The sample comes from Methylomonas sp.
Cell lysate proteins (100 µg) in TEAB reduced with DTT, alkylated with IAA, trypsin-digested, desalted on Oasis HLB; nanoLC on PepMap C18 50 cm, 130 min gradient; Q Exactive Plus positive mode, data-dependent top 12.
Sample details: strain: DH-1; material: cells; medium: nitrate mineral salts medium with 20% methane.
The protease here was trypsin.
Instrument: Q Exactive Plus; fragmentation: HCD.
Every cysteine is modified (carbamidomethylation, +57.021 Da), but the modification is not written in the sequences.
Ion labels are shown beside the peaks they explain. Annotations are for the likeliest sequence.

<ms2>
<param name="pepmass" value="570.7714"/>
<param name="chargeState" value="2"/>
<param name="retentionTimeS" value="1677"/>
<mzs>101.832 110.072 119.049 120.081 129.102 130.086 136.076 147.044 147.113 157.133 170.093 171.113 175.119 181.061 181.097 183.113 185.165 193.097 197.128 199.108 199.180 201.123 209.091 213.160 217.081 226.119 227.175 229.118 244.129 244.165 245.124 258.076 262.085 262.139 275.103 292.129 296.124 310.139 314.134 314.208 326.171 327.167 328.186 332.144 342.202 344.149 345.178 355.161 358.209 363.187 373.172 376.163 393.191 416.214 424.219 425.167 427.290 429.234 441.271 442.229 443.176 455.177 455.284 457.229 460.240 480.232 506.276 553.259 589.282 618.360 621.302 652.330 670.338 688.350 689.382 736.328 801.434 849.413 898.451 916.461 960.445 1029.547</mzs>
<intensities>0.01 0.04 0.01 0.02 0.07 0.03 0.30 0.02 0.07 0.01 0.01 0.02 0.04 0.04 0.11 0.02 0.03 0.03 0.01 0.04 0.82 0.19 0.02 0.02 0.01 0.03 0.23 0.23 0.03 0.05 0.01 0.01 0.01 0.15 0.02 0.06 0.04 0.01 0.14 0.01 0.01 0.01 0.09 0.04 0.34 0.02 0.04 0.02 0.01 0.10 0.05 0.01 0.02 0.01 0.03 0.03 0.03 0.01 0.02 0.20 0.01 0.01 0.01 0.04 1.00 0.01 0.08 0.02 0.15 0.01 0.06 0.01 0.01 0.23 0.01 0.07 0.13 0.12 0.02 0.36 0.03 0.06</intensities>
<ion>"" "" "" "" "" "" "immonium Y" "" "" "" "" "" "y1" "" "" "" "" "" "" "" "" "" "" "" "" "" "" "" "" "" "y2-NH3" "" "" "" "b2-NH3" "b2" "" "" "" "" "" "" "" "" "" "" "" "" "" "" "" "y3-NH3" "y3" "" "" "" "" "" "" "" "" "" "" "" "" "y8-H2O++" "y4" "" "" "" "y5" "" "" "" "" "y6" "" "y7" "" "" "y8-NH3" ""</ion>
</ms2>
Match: YQIDDLMSR (good, 90%)
Modified residues: none | Precursor error: +0.1 ppm | Cleavages seen: 6 of 8 | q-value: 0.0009 | Residues whose order the peaks leave open: Y1-Q2, M7-S8